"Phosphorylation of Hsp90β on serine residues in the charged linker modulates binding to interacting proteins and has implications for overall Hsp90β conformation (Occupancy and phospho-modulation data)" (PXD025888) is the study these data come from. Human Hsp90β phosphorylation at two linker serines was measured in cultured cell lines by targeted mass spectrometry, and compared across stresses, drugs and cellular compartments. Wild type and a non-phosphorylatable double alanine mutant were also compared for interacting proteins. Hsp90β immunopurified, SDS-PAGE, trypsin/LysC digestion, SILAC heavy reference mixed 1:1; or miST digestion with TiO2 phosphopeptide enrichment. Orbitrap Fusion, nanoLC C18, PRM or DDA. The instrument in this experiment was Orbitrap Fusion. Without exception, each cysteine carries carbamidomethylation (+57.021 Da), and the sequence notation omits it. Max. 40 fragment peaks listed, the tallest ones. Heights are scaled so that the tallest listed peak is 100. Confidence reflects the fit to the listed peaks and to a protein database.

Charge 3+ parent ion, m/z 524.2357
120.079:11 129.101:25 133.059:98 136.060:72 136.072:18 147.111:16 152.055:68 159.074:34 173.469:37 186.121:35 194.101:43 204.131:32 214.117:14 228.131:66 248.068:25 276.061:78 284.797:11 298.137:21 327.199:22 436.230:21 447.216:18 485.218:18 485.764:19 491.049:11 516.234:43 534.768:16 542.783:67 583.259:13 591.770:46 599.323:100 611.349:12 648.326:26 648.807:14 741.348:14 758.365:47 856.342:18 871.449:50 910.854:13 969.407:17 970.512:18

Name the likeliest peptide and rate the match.
#1 DCLNVLNKS(+79.97)NEGK	firm

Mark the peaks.
mz,ion
147.111,y1
204.131,y2
447.216,y4
856.342,y7
969.407,y8
485.218,y8^2
591.770,y10^2
648.326,y11^2
276.061,b2
129.101,y1-H2O
186.121,y2-H2O
516.234,y5-H3PO4
758.365,y7-H3PO4
871.449,y8-H3PO4
436.230,y8-H3PO4^2
970.512,y9-H3PO4
485.764,y9-H3PO4^2
542.783,y10-H3PO4^2
583.259,y10-NH3^2
599.323,y11-H3PO4^2
248.068,a2
214.117,int(NV)
228.131,int(LN)
327.199,int(LNV)